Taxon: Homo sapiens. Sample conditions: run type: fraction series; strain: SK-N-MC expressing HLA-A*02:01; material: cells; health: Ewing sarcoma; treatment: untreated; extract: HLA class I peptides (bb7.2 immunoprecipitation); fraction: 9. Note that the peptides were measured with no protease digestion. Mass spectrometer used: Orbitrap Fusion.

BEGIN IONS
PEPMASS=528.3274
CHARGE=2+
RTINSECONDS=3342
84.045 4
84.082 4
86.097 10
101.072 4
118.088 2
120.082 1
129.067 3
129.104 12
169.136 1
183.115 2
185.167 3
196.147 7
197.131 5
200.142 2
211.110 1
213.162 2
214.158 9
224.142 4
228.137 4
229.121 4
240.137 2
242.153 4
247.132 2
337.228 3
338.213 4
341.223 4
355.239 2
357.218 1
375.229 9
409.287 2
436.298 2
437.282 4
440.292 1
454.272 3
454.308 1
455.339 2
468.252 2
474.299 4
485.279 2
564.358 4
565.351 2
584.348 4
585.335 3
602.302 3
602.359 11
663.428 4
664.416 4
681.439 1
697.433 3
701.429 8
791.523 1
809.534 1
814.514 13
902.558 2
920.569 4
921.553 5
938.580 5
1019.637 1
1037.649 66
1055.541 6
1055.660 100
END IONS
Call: QILVQVKEV (firm)
Chemical formula: C48H86N12O14
Calculated mass: 1054.6386 Da
Share of listed intensity explained: 65%
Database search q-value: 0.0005
Protein: Serine/threonine-protein phosphatase 5 (PPP5C, P53041)
Position in protein: 211-219
Species: Homo sapiens
Neutral mass: 1054.640 Da
Order not shown by the fragments: Q1-I2
Peaks accounted for: 118.09 [y(1)] | 247.13 [y(2)] | 375.23 [y(3)] | 474.30 [y(4)] | 602.36 [y(5)] | 701.43 [y(6)] | 814.51 [y(7)] | 242.15 [b(2)] | 355.24 [b(3)] | 454.31 [b(4)] | 681.44 [b(6)] | 809.53 [b(7)] | 938.58 [b(8)] | 229.12 [y(2)-H2O] | 357.22 [y(3)-H2O] | 584.35 [y(5)-H2O] | 585.34 [y(5)-NH3] | 224.14 [b(2)-H2O] | 337.23 [b(3)-H2O] | 338.21 [b(3)-NH3] | 436.30 [b(4)-H2O] | 437.28 [b(4)-NH3] | 564.36 [b(5)-H2O] | 663.43 [b(6)-H2O] | 664.42 [b(6)-NH3] | 791.52 [b(7)-H2O] | 920.57 [b(8)-H2O] | 921.55 [b(8)-NH3] | 101.07 [a(1)] | 214.16 [a(2)] | 1055.66 [parent] | 341.22 [int LVQ] | 440.29 [int LVQV] | 485.28 [int QVKE] | 84.05 [E-H2O immonium] | 84.08 [K-NH3 immonium] | 86.10 [L/I immonium]